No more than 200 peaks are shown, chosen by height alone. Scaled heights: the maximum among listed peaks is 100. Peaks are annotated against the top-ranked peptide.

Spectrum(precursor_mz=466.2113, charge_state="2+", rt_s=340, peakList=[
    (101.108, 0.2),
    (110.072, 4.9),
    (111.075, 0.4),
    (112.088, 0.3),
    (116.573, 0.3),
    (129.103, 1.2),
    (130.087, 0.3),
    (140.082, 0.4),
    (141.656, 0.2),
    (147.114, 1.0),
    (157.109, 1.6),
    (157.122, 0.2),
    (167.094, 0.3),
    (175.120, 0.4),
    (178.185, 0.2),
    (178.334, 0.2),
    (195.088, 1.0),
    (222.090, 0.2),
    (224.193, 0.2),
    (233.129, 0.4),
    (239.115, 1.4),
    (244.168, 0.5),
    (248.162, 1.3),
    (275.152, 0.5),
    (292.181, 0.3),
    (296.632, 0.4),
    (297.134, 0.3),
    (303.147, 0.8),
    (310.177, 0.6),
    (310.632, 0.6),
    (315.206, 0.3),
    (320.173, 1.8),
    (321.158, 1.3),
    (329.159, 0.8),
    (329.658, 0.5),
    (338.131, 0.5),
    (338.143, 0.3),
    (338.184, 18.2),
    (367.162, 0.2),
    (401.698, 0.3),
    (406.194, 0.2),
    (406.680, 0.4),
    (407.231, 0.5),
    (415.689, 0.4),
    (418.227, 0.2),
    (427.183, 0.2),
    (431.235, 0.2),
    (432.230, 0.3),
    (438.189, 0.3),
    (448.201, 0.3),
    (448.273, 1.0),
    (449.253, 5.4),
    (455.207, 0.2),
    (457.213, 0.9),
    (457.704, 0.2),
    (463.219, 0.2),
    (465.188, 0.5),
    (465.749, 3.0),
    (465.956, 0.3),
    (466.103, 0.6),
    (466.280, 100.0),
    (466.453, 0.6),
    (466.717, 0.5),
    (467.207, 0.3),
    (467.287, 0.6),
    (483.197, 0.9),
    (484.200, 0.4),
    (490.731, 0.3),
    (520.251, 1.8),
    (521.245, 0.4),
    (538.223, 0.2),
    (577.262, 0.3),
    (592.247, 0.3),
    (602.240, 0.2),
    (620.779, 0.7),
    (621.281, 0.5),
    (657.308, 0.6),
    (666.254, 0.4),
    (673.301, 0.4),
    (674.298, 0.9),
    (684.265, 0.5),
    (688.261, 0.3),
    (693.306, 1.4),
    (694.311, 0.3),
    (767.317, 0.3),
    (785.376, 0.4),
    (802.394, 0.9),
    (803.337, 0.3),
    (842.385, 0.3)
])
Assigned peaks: 147.114 [y1], 248.162 [y2], 296.632 [y5++], 693.306 [y6], 415.689 [y7++], 239.115 [b2], 684.265 [b6], 129.103 [y1-H2O], 130.087 [y1-NH3], 406.680 [y7-H2O++], 666.254 [b6-H2O], 457.213 [parent-H2O++], 457.704 [parent-NH3++], 101.108 [Imm-K], 110.072 [Imm-H], 111.075 [Imm-H iso1], 297.134 [y5++ iso1], 694.311 [y6 iso1]
Rank 1: THTNDDTK
Chance of being right: 98%
Protein match: Lon protease (lon, A0A0H3A8D8); Residues: 2-9; Species: Nitratidesulfovibrio vulgaris; Order not fixed by the main ion series: N4-D6

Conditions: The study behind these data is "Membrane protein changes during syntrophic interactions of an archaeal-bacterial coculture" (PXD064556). Species listed for the study: Nitratidesulfovibrio vulgaris str. Hildenborough and Methanococcus maripaludis S2. Sample conditions: material: whole cells; medium: CCMA medium, anaerobic, 37 °C; time: stationary phase. Protease for the digest: trypsin. Peptides were fragmented with HCD and the spectra were recorded on Orbitrap Exploris 480.